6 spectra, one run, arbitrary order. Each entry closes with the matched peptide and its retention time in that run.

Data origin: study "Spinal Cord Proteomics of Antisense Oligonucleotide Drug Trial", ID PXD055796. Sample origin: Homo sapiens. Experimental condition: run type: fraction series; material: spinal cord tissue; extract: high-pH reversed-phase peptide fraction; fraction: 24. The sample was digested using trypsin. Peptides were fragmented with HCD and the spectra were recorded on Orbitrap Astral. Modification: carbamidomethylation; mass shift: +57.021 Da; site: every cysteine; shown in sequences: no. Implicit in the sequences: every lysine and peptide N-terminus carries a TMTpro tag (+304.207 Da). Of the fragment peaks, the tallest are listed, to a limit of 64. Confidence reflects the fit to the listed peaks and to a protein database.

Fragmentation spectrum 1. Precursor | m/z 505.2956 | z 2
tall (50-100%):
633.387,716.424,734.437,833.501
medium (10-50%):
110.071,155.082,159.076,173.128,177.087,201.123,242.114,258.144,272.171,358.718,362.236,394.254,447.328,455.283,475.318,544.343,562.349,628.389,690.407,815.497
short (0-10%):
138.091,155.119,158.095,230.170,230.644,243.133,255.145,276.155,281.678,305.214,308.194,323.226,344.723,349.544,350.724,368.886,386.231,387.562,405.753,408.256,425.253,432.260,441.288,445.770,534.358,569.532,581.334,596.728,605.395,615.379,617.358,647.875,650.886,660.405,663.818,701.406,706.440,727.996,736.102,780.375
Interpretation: GLSATVTG (very high, 99%)
Interpreted peaks:
m/z 159.08: y2-18
m/z 173.13: int LS-28
m/z 177.09: y2
m/z 201.12: int LS
m/z 258.14: y3-18
m/z 276.16: y3
m/z 305.21: whole tag
m/z 362.24: b1
m/z 447.33: a2
m/z 475.32: b2
m/z 534.36: a3
m/z 544.34: b3-18
m/z 562.35: b3
m/z 605.40: a4
m/z 615.38: b4-18
m/z 633.39: b4
m/z 706.44: a5
m/z 716.42: b5-18
m/z 734.44: b5
m/z 815.50: b6-18
m/z 833.50: b6
RT: 4.2 min

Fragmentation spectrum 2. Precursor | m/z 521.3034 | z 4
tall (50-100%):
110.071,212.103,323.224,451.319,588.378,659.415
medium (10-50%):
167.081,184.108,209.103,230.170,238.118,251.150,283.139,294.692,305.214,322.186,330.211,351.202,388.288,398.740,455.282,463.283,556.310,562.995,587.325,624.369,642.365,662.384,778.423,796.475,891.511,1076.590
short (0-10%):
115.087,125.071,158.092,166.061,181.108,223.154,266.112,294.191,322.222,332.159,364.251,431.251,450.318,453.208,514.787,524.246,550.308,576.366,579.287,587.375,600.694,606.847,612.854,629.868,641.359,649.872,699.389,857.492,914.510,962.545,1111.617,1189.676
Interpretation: PNALSALSDLHAHK (very high, 99%)
Interpreted peaks:
m/z 110.07: immonium H
m/z 294.69: y2^2
m/z 305.21: whole tag
m/z 322.19: int LHA
m/z 330.21: y3^2
m/z 398.74: y4^2
m/z 451.32: y1
m/z 453.21: int SDLH
m/z 455.28: y5^2
m/z 556.31: y7^2
m/z 588.38: y2
m/z 612.85: y8^2
m/z 659.42: y3
m/z 796.48: y4
m/z 1111.62: y7
RT: 13.5 min

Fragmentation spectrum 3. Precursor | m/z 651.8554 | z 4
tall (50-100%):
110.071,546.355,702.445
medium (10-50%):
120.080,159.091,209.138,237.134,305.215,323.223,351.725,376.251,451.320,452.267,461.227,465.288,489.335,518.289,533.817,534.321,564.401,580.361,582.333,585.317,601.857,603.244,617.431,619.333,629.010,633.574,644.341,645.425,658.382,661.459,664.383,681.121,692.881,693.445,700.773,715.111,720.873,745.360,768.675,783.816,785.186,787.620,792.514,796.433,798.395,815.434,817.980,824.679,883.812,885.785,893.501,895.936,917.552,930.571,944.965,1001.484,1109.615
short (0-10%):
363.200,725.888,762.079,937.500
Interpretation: ALGVGLCNNGFMHHVLEK (very high, 99%)
Interpreted peaks:
m/z 110.07: immonium H
m/z 120.08: immonium F
m/z 209.14: int HV-28
m/z 237.13: int HV
m/z 305.22: whole tag
m/z 376.25: b1
m/z 451.32: y1
m/z 465.29: y5^2
m/z 489.34: b2
m/z 533.82: y6^2
m/z 534.32: y6^2+i
m/z 546.36: b3
m/z 580.36: y2
m/z 617.43: a4
m/z 645.43: b4
m/z 693.45: y3
m/z 702.45: b5
m/z 792.51: y4
m/z 815.43: y11^2
RT: 9.0 min

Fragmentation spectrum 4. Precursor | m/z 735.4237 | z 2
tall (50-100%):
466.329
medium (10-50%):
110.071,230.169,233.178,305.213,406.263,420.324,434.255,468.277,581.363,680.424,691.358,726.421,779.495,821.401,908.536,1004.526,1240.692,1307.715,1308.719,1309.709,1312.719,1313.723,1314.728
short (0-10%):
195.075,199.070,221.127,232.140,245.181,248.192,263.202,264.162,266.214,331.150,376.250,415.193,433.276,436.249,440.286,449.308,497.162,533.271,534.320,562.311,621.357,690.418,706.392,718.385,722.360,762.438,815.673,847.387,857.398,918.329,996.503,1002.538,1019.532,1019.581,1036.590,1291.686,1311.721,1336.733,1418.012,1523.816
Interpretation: EQQ(deam)VTQK (very high, 98%)
Interpreted peaks:
m/z 305.21: whole tag
m/z 406.26: a1
m/z 434.26: b1
m/z 534.32: a2
m/z 562.31: b2
m/z 680.42: y3
m/z 691.36: b3
m/z 726.42: p-18^2
m/z 779.50: y4
m/z 908.54: y5
m/z 1019.53: b6
m/z 1019.58: y6-17
m/z 1036.59: y6
RT: 2.7 min

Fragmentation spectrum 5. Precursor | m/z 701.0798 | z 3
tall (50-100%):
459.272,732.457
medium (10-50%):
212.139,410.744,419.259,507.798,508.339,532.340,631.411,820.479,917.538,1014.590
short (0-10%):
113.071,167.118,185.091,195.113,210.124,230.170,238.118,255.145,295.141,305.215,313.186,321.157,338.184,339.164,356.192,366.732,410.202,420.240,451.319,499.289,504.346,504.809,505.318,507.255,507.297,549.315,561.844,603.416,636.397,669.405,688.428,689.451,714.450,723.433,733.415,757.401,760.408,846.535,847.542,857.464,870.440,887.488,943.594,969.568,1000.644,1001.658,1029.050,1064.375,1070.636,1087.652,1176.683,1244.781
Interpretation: NIVTPR(cit)TPPPSQGK (high, 90%)
Interpreted peaks:
m/z 167.12: int PP-28
m/z 185.09: int PS
m/z 195.11: int PP
m/z 255.15: int PR(cit)
m/z 305.22: whole tag
m/z 338.18: int TPR(cit)-18
m/z 356.19: int TPR(cit)
m/z 410.20: int PPSQ
m/z 410.74: y5^2
m/z 419.26: b1
m/z 451.32: y1
m/z 459.27: y6^2
m/z 499.29: y7-17^2
m/z 504.35: a2
m/z 507.26: int PPPSQ
m/z 507.80: y7^2
m/z 508.34: y2
m/z 532.34: b2
m/z 549.32: y8-18^2
m/z 603.42: a3
m/z 631.41: b3
m/z 636.40: y3
m/z 714.45: b4-18
m/z 723.43: y4
m/z 732.46: b4
m/z 733.42: b11^2
m/z 820.48: y5
m/z 917.54: y6
m/z 969.57: b6-17
m/z 1014.59: y7
m/z 1087.65: b7
RT: 4.3 min

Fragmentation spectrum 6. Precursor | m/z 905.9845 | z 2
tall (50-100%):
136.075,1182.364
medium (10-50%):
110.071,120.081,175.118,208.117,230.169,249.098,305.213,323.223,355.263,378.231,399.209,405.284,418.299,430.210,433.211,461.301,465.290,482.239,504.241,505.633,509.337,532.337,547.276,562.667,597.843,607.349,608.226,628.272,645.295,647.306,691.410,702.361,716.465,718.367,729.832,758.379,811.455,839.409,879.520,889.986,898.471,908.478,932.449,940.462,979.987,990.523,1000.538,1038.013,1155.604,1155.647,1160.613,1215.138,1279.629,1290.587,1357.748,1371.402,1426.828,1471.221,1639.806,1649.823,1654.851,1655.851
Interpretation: LNLAYSSIYGSYR (very high, 99%)
Interpreted peaks:
m/z 136.08: immonium Y
m/z 175.12: y1
m/z 305.21: whole tag
m/z 418.30: b1
m/z 482.24: y4
m/z 532.34: b2
m/z 628.27: y5-17
m/z 645.30: y5
m/z 716.47: b4
m/z 758.38: y6
m/z 879.52: b5
m/z 932.45: y8
m/z 1279.63: y11
RT: 9.8 min